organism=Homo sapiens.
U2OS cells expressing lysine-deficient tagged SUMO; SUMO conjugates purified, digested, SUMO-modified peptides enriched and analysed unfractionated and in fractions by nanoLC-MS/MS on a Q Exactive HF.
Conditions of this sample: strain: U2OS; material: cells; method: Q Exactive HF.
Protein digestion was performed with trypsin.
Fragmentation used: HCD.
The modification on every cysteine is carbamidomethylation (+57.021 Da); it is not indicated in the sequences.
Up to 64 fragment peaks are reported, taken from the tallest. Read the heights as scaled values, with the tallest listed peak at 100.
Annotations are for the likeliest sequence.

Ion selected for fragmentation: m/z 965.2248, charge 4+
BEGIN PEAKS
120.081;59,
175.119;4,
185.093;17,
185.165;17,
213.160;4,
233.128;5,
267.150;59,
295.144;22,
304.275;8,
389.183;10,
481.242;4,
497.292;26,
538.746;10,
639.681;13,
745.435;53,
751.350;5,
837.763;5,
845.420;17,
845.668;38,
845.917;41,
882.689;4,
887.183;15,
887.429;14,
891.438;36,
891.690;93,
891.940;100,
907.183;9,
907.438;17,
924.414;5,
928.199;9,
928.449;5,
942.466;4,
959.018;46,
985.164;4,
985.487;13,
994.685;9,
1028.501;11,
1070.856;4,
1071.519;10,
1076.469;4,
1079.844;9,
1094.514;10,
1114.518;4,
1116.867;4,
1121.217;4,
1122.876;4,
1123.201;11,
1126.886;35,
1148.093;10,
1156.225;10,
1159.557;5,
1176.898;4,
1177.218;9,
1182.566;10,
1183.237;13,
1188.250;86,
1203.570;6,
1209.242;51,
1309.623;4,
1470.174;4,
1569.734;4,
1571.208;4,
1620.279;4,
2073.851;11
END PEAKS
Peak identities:
Imm-F 120.081
y(1) 175.119
a(2) 267.150
b(2) 295.144
int. PSPAQ 481.242
y(13) 3+ 497.292
y(17) 3+ 639.681
y(13) 2+ 745.435
y(33) 4+ 891.438
y(33) 4+ M+1 891.690
y(33) 4+ M+2 891.940
y(34) 4+ 928.199
y(34) 4+ M+1 928.449
y(25) 3+ 942.466
y(17) 2+ 959.018
y(27) 3+ 985.164
y(29) 3+ 1070.856
y(31) 3+ 1126.886
y(21) 2+ 1148.093
y(33) 3+ 1188.250
Leading candidate: FFPSPAQEGAWESQGSSFPSQDPVLGLREPARPER at M+1
Probability: 0.85
Modifications: none | Theoretical neutral mass: 3855.8605 Da | Matched intensity: 59% | Backbone bonds with an ion: 10 of 34 | Protein match: Zinc finger protein 746 (ZNF746, Q6NUN9) | Position in protein: 319-353 | Observed mass: 3856.870 Da (M+1 peak) | Residues whose order the peaks leave open: P3-S4, P5-A6, Q7-E8, G9-A10, W11-Q14, G15-F18, P19-D22, P23-E34